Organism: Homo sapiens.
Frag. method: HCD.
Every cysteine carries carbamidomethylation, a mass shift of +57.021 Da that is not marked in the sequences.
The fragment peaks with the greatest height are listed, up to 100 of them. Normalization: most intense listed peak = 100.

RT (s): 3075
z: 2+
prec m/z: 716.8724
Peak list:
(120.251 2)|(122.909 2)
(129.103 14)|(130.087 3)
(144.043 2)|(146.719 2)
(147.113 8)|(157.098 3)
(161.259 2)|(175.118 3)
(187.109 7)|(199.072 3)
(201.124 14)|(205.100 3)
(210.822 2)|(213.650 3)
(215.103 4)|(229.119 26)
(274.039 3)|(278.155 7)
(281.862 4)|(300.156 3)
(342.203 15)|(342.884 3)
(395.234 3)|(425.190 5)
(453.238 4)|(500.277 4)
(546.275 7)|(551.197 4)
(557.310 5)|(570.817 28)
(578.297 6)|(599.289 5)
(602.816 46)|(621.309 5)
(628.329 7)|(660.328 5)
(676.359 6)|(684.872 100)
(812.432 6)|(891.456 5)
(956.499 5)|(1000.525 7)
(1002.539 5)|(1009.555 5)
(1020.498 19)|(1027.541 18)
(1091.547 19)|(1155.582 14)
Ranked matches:
- LDLAENRPVM(+15.99)MK (confident, 99%)
Chemical formula: C60H105N17O19S2; Theoretical neutral mass: 1431.7214 Da; Mass error: +6.2 ppm; Measured neutral mass: 1431.730 Da; Order taken from the database: N6-R7, P8-V9
Marked peaks:
  129.10 y1-H2O
  130.09 y1-NH3
  147.11 y1
  201.12 a2
  229.12 b2
  278.16 y2
  300.16 internal DLA
  342.20 b3
  395.23 b4-H2O
  425.19 y3
  546.28 y9²⁺
  557.31 y5-CH4SO
  570.82 y10-CH4SO²⁺
  578.30 b10²⁺
  602.82 y10²⁺
  621.31 y5
  628.33 y11-CH4SO²⁺
  660.33 y11²⁺
  684.87 precursor-CH4SO²⁺
  812.43 b7
  891.46 y7
  956.50 y8-CH4SO
  1020.50 y8
  1027.54 y9-CH4SO
  1091.55 y9
  1155.58 b10